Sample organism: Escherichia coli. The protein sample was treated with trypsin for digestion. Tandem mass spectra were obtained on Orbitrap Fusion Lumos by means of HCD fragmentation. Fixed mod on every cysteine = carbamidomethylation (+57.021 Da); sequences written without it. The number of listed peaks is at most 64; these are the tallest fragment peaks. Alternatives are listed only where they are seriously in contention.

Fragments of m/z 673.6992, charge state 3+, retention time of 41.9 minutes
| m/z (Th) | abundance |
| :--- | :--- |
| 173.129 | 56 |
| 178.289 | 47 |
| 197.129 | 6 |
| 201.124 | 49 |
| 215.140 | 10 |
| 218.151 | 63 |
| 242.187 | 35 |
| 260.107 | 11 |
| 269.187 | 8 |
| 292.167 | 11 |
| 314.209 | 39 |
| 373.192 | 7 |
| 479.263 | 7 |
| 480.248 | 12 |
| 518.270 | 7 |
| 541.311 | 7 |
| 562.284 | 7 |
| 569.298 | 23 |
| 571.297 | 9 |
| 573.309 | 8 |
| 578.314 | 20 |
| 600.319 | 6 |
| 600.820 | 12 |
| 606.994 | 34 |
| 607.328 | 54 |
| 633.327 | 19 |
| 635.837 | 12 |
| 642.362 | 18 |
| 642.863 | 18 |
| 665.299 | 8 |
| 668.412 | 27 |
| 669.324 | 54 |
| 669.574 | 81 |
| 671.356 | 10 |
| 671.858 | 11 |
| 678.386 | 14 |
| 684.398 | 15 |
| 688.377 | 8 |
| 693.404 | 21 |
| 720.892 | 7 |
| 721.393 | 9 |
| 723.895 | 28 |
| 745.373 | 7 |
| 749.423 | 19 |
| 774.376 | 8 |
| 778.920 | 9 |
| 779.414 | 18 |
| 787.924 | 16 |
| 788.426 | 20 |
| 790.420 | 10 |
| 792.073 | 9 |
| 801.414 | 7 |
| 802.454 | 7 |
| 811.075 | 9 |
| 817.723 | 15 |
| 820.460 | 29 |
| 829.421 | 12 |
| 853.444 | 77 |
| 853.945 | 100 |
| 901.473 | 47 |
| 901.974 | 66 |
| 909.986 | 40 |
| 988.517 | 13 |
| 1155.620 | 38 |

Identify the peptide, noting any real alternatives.
- SLIMQYKPTHAAVVFDAK (secure, 99%)

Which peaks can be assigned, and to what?
y15++ isotope = 853.945, y15++ = 853.444, b16++ isotope = 901.974, y2 = 218.151, a2 = 173.129, y16+++ isotope = 607.328, b2 = 201.124, b16++ = 901.473, y16++ = 909.986, b3 = 314.209, y11 = 1155.620, y16+++ = 606.994, y8 = 820.460, y13++ = 723.895, y15+++ = 569.298, y11++ = 578.314, y14++ isotope = 788.426, y7 = 749.423, y14-NH3++ = 779.414, y12++ isotope = 642.863, y12++ = 642.362, y14++ = 787.924, y6 = 678.386, y4 = 480.248, b11++ = 635.837, b12++ isotope = 671.858, int. YK = 292.167, int. MQ = 260.107, b12++ = 671.356, y14-H2O++ = 778.920, b13++ isotope = 721.393, b5 = 573.309, y8-H2O = 802.454, y5-NH3 = 562.284, b13++ = 720.892, int. IMQ = 373.192, y9++ = 479.263, b10++ = 600.319